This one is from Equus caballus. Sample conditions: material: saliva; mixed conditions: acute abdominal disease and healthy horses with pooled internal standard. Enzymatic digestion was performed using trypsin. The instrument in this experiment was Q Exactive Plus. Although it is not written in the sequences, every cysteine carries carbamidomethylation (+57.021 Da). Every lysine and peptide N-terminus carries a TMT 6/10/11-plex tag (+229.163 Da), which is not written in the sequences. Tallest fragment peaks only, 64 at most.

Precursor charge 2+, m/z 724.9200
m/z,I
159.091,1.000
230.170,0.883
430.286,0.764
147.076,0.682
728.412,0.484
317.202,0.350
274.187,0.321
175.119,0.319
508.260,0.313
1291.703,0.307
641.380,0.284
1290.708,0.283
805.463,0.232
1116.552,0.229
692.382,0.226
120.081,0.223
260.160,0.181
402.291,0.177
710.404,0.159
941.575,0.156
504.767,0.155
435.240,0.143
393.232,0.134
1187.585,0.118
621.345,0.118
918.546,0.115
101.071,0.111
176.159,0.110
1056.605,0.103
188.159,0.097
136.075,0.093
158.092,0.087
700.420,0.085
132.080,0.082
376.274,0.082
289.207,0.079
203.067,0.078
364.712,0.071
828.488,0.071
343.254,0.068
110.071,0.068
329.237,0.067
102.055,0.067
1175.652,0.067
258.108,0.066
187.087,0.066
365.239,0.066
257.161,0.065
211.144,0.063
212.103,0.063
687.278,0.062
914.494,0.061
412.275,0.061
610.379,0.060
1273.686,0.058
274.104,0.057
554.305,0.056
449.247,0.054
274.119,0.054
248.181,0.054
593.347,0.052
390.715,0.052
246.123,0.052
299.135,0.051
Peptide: YDIALIQEVR (0.99)
Mods: only the fixed ones | Calculated monoisotopic mass: 1447.8238 Da | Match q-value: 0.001 | Precursor neutral mass: 1447.825 Da | Order not shown by the fragments: Q7-E8
Ion assignments: {"imm. Q": 101.071, "imm. E": 102.055, "imm. Y": 136.075, "y1-17": 158.092, "y1": 175.119, "cleaved tag": 230.170, "y2-17": 257.161, "y2": 274.187, "a1": 365.239, "b1": 393.232, "b2": 508.260, "a3": 593.347, "b3": 621.345, "b4": 692.382, "b5": 805.463, "y7": 828.488, "b6": 918.546, "y8": 941.575, "y9": 1056.605, "b8": 1175.652}